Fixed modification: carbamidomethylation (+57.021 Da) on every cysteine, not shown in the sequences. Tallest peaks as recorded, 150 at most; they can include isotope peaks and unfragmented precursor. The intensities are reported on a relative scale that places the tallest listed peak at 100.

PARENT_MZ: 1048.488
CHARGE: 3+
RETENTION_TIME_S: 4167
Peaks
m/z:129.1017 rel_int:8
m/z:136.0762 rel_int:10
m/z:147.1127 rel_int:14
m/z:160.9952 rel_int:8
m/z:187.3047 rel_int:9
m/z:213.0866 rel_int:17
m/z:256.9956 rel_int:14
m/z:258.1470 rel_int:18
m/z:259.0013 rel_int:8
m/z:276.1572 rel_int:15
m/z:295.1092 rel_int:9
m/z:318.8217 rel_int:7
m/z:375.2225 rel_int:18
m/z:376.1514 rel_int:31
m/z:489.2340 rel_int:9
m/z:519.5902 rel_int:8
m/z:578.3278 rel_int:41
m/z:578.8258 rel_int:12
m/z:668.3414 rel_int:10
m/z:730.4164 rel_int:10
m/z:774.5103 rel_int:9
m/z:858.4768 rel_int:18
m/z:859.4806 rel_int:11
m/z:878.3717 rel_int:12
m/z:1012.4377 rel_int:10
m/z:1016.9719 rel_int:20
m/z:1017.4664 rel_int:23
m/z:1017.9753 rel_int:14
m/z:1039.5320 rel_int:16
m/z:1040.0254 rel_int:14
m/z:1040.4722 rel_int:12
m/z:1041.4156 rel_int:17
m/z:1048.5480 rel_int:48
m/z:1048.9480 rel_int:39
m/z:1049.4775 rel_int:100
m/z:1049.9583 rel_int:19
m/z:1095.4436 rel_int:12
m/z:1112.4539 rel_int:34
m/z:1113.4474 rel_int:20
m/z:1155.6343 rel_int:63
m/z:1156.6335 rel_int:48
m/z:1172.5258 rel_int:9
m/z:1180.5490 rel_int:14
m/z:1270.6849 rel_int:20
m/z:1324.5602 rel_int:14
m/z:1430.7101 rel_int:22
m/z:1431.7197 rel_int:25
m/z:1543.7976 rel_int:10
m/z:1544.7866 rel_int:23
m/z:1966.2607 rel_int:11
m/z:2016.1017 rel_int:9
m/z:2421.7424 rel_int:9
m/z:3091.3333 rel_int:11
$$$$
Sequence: FM(ox)NSGQTCVAPDYILCDPSIQNQIVEK [probable]
Modifications: oxidation on M2
Formula: C134H211N35O46S3
Calculated monoisotopic mass: 3142.4410 Da
Protein match: Aldehyde dehydrogenase, dimeric NADP-preferring (ALDH3A1, P30838)
Residues: 237-263
Order not fixed by the main ion series: F1-M2, N3-V9, P11-D12, Y13-I14, P18-I20, N22-I24
Fragment annotation:
mz,ion
129.1017,y1-H2O
136.0762,immonium Y
147.1127,y1
213.0866,int. PD
258.1470,y2-H2O
276.1572,y2
295.1092,b2
375.2225,y3
376.1514,int. PDY
489.2340,int. PDYI
578.3278,y10++
578.8258,y10++ iso1
668.3414,int. PSIQNQ
730.4164,y6
858.4768,y7
859.4806,y7 iso1
1041.4156,b9
1095.4436,b10-NH3
1112.4539,b10
1113.4474,b10 iso1
1155.6343,y10
1156.6335,y10 iso1
1270.6849,y11
1324.5602,b12
1430.7101,y12
1431.7197,y12 iso1
1543.7976,y13

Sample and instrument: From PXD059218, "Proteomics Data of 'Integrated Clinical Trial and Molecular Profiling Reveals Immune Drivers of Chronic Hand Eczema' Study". The specimen is from Homo sapiens. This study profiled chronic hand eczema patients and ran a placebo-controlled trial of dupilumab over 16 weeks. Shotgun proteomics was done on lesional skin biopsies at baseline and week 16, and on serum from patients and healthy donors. The sample: material: skin. The digesting enzyme was trypsin. Measured on Orbitrap Exploris 480 (HCD).